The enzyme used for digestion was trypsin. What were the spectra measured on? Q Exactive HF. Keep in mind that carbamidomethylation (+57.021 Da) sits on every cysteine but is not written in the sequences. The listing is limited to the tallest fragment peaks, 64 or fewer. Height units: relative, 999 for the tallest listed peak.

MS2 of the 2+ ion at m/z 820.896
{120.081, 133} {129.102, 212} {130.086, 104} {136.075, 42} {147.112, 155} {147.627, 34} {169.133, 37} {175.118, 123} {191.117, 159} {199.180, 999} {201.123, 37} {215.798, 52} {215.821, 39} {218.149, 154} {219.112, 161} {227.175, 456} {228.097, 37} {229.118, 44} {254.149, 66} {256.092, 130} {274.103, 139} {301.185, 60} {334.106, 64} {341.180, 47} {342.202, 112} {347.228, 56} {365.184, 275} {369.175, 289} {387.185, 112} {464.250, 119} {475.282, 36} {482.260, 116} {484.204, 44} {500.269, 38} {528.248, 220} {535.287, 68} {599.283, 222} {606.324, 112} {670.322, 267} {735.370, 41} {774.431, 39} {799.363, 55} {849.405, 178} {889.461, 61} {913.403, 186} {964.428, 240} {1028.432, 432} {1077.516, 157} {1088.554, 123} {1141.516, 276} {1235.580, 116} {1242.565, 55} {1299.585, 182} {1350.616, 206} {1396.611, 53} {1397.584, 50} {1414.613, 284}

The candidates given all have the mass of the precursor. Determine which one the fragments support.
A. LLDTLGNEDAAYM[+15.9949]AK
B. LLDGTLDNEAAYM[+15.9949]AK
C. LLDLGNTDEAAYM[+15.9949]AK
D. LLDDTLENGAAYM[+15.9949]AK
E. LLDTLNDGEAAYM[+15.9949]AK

B (LLDGTLDNEAAYM[+15.9949]AK).

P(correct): 0.99
Ions assigned:
y1-H2O 129.102
y1-NH3 130.086
Imm-Y 136.075
y1 147.112
a2 199.180
y2-NH3 201.123
y2 218.149
b2 227.175
internal-LD 229.118
internal-DGT-H2O 256.092
internal-DGT 274.103
y3-CH4SO 301.185
b3 342.202
y3 365.184
internal-LDGT 387.185
y4-CH4SO 464.250
b5-H2O 482.260
b5 500.269
y4 528.248
y5-CH4SO 535.287
y5 599.283
y6-CH4SO 606.324
y6 670.322
y7 799.363
y8-CH4SO 849.405
y8 913.403
y9-CH4SO 964.428
y9 1028.432
y10-CH4SO 1077.516
y10 1141.516
y12-CH4SO 1235.580
y11 1242.565
y12 1299.585
y13-CH4SO 1350.616
y13-H2O 1396.611
y13-NH3 1397.584
y13 1414.613